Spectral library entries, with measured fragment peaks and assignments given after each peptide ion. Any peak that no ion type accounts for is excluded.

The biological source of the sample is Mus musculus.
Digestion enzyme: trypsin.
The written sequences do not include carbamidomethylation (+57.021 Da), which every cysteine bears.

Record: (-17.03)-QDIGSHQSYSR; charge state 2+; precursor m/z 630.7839
101.0714:11 "immonium Q"
110.0715:73 "immonium H"
136.0758:23 "immonium Y"
158.0920:10 "y1-NH3"
175.1190:58 "y1"
262.1507:18 "y2"
312.1551:20 "a3"
340.1503:17 "b3"
389.1854:71 "y6²⁺"
397.1719:12 "b4"
425.2166:15 "y3"
432.7009:24 "y7²⁺"
452.2105:10 "y8-H2O²⁺"
461.2117:53 "y8²⁺"
512.2463:82 "y4"
517.7538:54 "y9²⁺"
593.2654:23 "a6"
603.2527:15 "b6-H2O"
621.2611:27 "b6"
621.7763:32 "prec-H2O²⁺"
622.2758:44 "prec-NH3²⁺"
640.3042:100 "y5"
749.3208:20 "b7"
777.3606:52 "y6"
864.3943:19 "y7"
921.4169:36 "y8"
Confidence: 99%

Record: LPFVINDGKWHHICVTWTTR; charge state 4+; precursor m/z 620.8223
110.0717:49 "immonium H"
120.0810:100 "immonium F"
159.0912:38 "immonium W"
175.1188:33 "y1"
183.1497:34 "a2"
211.1440:24 "b2"
217.1334:70 "int(PF-CO)"
219.1495:46 "int(FV-CO)"
245.1284:73 "int(PF)"
247.1442:34 "int(FV)"
344.1972:40 "int(PFV)"
377.2152:26 "y3"
561.2803:26 "y13³⁺"
563.2911:36 "y4"
587.2938:30 "y9²⁺"
664.3414:52 "y5"
708.3604:40 "y17³⁺"
757.3825:41 "y18³⁺"
763.4037:24 "y6"
841.4219:24 "y13²⁺"
841.9254:28 "y13²⁺ iso1"
923.4402:81 "y7"
955.9564:50 "y15²⁺"
1012.4993:58 "y16²⁺"
1036.5194:37 "y8"
1173.5837:29 "y9"
Confidence: 99%

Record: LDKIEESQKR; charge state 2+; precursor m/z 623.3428
175.1188:29 "y1"
201.1220:6 "a2"
244.1291:17 "int(DK)"
303.2133:4 "y2"
339.2021:10 "b3-H2O"
357.2146:16 "b3"
431.2738:4 "y3"
445.2378:7 "y7²⁺"
452.2850:8 "b4-H2O"
470.2983:25 "b4"
500.2784:5 "y8-H2O²⁺"
500.7751:7 "y8-NH3²⁺"
509.2886:46 "y8²⁺"
518.3033:17 "y4"
566.7997:29 "y9²⁺"
599.3404:4 "b5"
614.3321:9 "prec-H2O²⁺"
647.3462:28 "y5"
758.3741:6 "y6-H2O"
776.3887:100 "y6"
889.4730:71 "y7"
1017.5682:7 "y8"
Confidence: 99%